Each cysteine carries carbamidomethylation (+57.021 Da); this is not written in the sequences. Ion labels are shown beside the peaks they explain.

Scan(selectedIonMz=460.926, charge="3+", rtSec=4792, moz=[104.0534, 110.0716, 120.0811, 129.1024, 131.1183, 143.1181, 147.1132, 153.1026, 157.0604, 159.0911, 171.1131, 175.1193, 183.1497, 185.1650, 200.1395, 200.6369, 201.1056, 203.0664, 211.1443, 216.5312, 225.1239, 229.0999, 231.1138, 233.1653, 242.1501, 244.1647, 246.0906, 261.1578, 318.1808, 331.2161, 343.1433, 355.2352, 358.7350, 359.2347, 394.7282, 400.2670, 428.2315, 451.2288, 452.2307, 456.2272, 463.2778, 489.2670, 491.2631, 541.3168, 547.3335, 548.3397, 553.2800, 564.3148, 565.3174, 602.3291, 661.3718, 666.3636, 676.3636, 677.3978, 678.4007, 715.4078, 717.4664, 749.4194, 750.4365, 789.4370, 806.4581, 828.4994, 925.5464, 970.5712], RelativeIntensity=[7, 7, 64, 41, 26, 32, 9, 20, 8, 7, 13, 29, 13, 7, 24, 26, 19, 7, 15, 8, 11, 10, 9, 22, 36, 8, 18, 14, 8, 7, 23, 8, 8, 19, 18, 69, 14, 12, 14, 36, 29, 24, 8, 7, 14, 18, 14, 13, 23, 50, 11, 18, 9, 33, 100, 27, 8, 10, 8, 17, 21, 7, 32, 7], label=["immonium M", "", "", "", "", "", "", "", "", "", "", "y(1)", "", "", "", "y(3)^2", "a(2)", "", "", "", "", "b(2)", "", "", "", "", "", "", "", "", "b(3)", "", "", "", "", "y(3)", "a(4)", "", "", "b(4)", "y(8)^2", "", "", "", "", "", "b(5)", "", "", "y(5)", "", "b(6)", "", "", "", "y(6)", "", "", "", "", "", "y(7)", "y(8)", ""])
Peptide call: PMNIPLISDPKR - 99%
Modified residues: none; Molecular formula: C61H105N17O17S; Calculated mass: 1379.7595 Da; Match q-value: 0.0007; Source protein: Peroxiredoxin-1 (Prdx1, P35700); Residues: 99-110; Neutral mass: 1379.756 Da; Peptide ends: one end was not made by the enzyme

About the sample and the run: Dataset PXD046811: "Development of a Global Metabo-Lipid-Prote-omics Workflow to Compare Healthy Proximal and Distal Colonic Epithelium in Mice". Organism(s): Mus musculus. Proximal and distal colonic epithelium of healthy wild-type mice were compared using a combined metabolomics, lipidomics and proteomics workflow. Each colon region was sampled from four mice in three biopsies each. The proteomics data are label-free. Conditions of this sample: genotype: wild type; health: healthy. Peptides were produced with trypsin as the protease. MS/MS on Q Exactive HF-X, fragmentation by HCD.